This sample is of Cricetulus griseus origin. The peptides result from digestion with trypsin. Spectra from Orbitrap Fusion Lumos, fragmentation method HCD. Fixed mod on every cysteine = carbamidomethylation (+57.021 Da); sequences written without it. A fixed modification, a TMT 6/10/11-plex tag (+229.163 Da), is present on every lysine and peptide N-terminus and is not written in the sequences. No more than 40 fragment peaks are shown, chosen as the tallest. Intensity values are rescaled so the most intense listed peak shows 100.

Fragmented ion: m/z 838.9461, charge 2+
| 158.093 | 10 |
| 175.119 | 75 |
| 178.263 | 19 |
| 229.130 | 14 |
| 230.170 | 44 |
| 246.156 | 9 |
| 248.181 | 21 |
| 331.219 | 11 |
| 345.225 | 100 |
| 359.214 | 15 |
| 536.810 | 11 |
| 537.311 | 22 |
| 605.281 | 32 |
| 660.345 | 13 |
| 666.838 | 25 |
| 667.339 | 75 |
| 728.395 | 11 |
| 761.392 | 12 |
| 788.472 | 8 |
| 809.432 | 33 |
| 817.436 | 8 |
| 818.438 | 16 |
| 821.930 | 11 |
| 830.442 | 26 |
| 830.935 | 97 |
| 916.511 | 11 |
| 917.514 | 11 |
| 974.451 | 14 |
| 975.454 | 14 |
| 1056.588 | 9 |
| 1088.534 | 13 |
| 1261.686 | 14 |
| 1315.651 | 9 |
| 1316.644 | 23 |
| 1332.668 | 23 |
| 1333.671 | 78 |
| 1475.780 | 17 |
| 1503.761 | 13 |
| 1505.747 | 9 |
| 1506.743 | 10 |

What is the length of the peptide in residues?
12 residues in total.

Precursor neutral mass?
The expression (m/z − 1.00728) × 2 evaluates to 1675.878 Da.

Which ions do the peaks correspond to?
y(1) at 175.119; y(2) at 246.156; y(3) at 345.225; y(8) at 916.511; y(9)++ at 536.810; b(1) at 359.214; b(3) at 605.281; b(9) at 1332.668; b(9)++ at 666.838; y(1)-NH3 at 158.093; y(2)-NH3 at 229.130; b(6)-NH3 at 974.451; b(9)-NH3 at 1315.651; a(1) at 331.219; whole tag at 230.170; y(8) 13C at 917.514; b(6)-NH3 13C at 975.454

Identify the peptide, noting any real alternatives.
EMDRETLIDVAR
Estimated probability: 99%